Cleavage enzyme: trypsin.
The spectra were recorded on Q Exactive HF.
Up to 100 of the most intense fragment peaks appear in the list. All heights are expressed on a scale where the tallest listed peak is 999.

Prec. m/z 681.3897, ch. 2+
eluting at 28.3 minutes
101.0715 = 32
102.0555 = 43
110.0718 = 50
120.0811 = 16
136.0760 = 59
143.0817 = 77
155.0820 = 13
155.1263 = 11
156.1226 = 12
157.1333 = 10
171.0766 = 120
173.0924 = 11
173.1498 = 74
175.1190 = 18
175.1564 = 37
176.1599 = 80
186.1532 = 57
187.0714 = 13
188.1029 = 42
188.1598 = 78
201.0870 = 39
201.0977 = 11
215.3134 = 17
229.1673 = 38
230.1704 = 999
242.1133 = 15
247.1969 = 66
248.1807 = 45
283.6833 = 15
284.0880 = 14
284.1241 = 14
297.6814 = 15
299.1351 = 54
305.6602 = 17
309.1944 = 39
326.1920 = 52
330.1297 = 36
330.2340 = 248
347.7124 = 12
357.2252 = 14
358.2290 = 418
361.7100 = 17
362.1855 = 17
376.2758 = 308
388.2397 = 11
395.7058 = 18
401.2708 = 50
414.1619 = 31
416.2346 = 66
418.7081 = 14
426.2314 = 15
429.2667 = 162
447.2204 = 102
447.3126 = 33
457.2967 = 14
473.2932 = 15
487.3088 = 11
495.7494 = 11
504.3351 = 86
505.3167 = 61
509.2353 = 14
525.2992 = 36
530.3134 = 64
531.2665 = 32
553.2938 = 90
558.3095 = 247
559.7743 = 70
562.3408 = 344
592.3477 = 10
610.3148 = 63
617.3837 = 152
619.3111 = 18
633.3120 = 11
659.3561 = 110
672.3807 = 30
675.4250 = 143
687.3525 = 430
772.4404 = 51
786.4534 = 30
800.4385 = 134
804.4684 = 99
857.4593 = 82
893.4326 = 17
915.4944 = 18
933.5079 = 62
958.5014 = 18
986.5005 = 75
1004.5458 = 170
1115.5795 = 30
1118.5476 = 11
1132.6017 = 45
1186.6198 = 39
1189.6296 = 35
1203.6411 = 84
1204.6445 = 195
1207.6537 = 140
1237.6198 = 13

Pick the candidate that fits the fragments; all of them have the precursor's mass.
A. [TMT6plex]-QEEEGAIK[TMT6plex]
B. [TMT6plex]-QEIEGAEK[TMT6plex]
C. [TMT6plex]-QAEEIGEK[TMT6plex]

C, namely [TMT6plex]-QAEEIGEK[TMT6plex].

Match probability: 0.99
Fragment annotation: 376.28 is y1 +K[TMT6plex], 505.32 is y2 +E, 562.34 is y3 +G, 675.43 is y4 +I, 804.47 is y5 +E, 933.51 is y6 +E, 1004.55 is y7 +A, 358.23 is b1 +[TMT6plex]-Q, 429.27 is b2 +A, 558.31 is b3 +E, 687.35 is b4 +E, 800.44 is b5 +I, 857.46 is b6 +G, 986.50 is b7 +E, 487.31 is y2-H2O, 786.45 is y5-H2O, 915.49 is y6-H2O, 330.23 is a1, 401.27 is a2, 530.31 is a3, 659.36 is a4, 772.44 is a5, 958.50 is a7, 672.38 is precursor-H2O++, 173.09 is internal AE-CO, 187.07 is internal GE, 201.09 is internal AE, 330.13 is internal AEE, 101.07 is Imm-Q, 102.06 is Imm-E, 230.17 is cleaved tag